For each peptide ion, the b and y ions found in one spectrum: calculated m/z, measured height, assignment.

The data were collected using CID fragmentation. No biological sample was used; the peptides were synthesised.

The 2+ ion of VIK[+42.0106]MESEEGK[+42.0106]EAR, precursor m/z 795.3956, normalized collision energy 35
(246.16 60) y2
(375.20 240) y3
(383.27 370) b3
(430.71 60) y7++
(494.74 20) b8++
(514.31 100) b4
(545.30 110) y4
(602.33 420) y5
(643.35 190) b5
(672.82 10) b11++
(689.32 999) y11++
(730.38 70) b6
(731.37 400) y6
(745.86 70) y12++
(859.42 120) b7
(860.41 220) y7
(947.44 549) y8
(988.47 220) b8
(1045.49 70) b9
(1076.49 539) y9
(1207.53 729) y10
(1215.59 260) b10
(1344.64 120) b11
(1377.63 100) y11
(1415.67 130) b12

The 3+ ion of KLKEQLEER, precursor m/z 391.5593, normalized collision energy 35
(175.12 51) y1
(242.19 34) b2
(273.65 17) y4++
(304.16 152) y2
(370.28 17) b3
(433.20 169) y3
(435.26 34) b7++
(466.25 152) y7++
(499.32 34) b4
(522.79 999) y8++
(546.29 85) y4
(803.39 51) y6

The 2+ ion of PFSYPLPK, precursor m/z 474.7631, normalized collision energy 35
(244.17 150) y2
(245.13 260) b2
(332.16 60) b3
(426.24 20) y7++
(454.30 110) y4
(495.22 20) b4
(592.28 10) b5
(617.37 80) y5
(704.40 999) y6
(705.36 360) b6
(802.41 10) b7
(851.47 210) y7

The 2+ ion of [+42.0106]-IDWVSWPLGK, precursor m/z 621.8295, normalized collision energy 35
(204.13 50) y2
(271.13 20) b2
(300.68 30) y5++
(317.22 20) y3
(344.19 30) y6++
(393.73 30) y7++
(414.27 719) y4
(457.21 410) b3
(486.77 440) y8++
(544.28 460) y9++
(556.28 839) b4
(600.35 619) y5
(643.31 290) b5
(687.38 999) y6
(786.45 470) y7
(829.39 120) b6
(926.44 30) b7
(972.53 70) y8
(1039.52 60) b8
(1087.56 80) y9
(1096.55 110) b9

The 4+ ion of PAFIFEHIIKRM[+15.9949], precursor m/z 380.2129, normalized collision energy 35
(169.10 148) b2
(271.83 318) y6+++
(282.17 34) y4++
(314.84 34) y7+++
(316.17 238) b3
(322.15 182) y2
(338.71 193) y5++
(401.56 284) y9+++
(407.24 783) y6++
(421.71 91) b7++
(429.25 443) b4
(450.25 500) y3
(451.60 193) b11+++
(471.76 534) y7++
(474.26 250) y11+++
(478.26 45) b8++
(545.30 999) y8++
(563.33 91) y4
(576.32 125) b5
(601.84 760) y9++
(675.37 68) y10++
(676.42 57) y5
(676.90 23) b11++
(705.36 23) b6

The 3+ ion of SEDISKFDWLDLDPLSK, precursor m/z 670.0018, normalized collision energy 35
(217.08 110) b2
(234.14 30) y2
(330.66 20) b6++
(332.11 130) b3
(347.23 10) y3
(394.21 20) y7++
(444.28 340) y4
(445.19 170) b4
(450.76 130) y8++
(461.71 50) b8++
(532.22 70) b5
(543.80 80) y9++
(554.75 180) b9++
(559.31 290) y5
(601.31 20) y10++
(611.29 240) b10++
(660.32 140) b6
(672.39 20) y6
(674.84 10) y11++
(725.35 150) b12++
(738.89 60) y12++
(782.86 500) b13++
(787.42 999) y7
(807.39 40) b7
(831.39 30) b14++
(838.95 150) y14++
(887.93 90) b15++
(896.46 579) y15++
(900.50 160) y8
(922.42 90) b8
(931.45 90) b16++
(1086.58 20) y9
(1108.49 170) b9
(1221.58 30) b10
(1336.61 10) b11
(1348.68 10) y11

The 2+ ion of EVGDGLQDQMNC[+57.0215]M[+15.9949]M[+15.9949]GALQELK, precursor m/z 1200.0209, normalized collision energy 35
(389.24 43) y3
(517.30 188) y4
(571.27 14) b6
(630.38 376) y5
(663.80 14) y11++
(699.33 43) b7
(701.42 101) y6
(758.44 405) y7
(793.35 43) y13++
(814.36 87) b8
(850.86 43) y14++
(905.48 174) y8
(914.89 174) y15++
(942.42 145) b9
(971.43 87) y16++
(999.94 478) y17++
(1052.51 319) y9
(1057.45 101) y18++
(1073.46 145) b10
(1085.97 999) y19++
(1135.50 319) y20++
(1187.50 58) b11
(1212.54 159) y10
(1326.59 695) y11
(1457.63 507) y12
(1494.57 29) b13
(1585.68 319) y13
(1641.60 101) b14
(1698.62 29) b15
(1700.71 608) y14
(1769.66 101) b16
(1828.77 203) y15
(1882.74 101) b17

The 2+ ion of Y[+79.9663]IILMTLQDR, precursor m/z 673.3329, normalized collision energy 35
(290.15 60) y2
(357.12 350) b2
(418.20 170) y3
(470.21 589) b3
(495.28 30) y8++
(531.29 280) y4
(551.82 60) y9++
(583.29 519) b4
(632.34 999) y5
(714.33 430) b5
(763.38 829) y6
(815.38 170) b6
(876.46 909) y7
(928.46 120) b7
(989.54 380) y8
(1056.52 80) b8
(1102.63 20) y9
(1171.55 90) b9

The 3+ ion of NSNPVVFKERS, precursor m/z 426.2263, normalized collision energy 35
(202.08 160) b2
(316.13 20) b3
(333.68 50) y5++
(383.22 50) y6++
(481.28 619) y8++
(519.29 10) y4
(538.30 999) y9++
(581.81 220) y10++
(666.36 20) y5